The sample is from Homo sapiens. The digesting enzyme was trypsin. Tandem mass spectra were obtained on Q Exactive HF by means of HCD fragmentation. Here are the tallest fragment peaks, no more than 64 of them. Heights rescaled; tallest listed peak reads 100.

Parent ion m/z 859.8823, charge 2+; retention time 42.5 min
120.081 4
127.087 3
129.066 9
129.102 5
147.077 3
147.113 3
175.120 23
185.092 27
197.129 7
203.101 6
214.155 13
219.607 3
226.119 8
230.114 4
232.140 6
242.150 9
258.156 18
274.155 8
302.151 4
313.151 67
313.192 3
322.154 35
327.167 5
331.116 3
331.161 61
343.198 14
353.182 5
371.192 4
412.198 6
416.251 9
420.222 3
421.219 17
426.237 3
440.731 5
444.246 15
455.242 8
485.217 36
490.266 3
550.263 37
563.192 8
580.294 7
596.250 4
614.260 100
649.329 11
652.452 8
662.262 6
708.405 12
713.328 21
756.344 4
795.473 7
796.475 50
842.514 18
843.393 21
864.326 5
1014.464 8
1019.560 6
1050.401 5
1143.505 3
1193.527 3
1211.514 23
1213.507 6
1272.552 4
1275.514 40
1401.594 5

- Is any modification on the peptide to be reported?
  Yep: trioxidation on C8 and oxidation on M12.

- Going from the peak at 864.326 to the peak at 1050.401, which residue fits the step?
  The peaks are 186.075 apart, matching tryptophan (W) with residue mass 186.079.

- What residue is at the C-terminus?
  R, that is, arginine.

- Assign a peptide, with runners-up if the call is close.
  - TTQIPQWC(triox)VEYM(ox)R	90%

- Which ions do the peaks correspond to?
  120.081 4 none
127.087 3 none
129.066 9 none
129.102 5 none
147.077 3 none
147.113 3 none
175.120 23 y1+
185.092 27 b2-H2O+
197.129 7 none
203.101 6 b2+
214.155 13 internal QI-CO
219.607 3 none
226.119 8 internal PQ
230.114 4 internal TQ
232.140 6 none
242.150 9 internal QI
258.156 18 y2-CH4SO+
274.155 8 none
302.151 4 none
313.151 67 b3-H2O+
313.192 3 none
322.154 35 y2+
327.167 5 none
331.116 3 none
331.161 61 b3+
343.198 14 internal TQI
353.182 5 none
371.192 4 none
412.198 6 internal PQW
416.251 9 a4+
420.222 3 none
421.219 17 y3-CH4SO+
426.237 3 b4-H2O+
440.731 5 none
444.246 15 b4+
455.242 8 none
485.217 36 y3+
490.266 3 none
550.263 37 y4-CH4SO+
563.192 8 internal PQWC(triox)
580.294 7 none
596.250 4 y4-H2O+
614.260 100 y4+
649.329 11 y5-CH4SO+
652.452 8 none
662.262 6 internal PQWC(triox)V
708.405 12 none
713.328 21 y5+
756.344 4 none
795.473 7 none
796.475 50 none
842.514 18 none
843.393 21 none
864.326 5 y6+
1014.464 8 none
1019.560 6 none
1050.401 5 y7+
1143.505 3 none
1193.527 3 none
1211.514 23 y9-CH4SO+
1213.507 6 none
1272.552 4 none
1275.514 40 y9+
1401.594 5 none

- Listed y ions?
  y1, y2, y3, y4, y5, y6, y7 and y9.

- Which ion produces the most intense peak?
  The annotation at m/z 614.260 is y4+, which stands for the last 4 residues (EYMR), charge 1+.

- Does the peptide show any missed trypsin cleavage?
  None were missed.

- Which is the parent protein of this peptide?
  ATP-dependent RNA helicase DHX15 (DHX15, O43143), residues 167 to 179.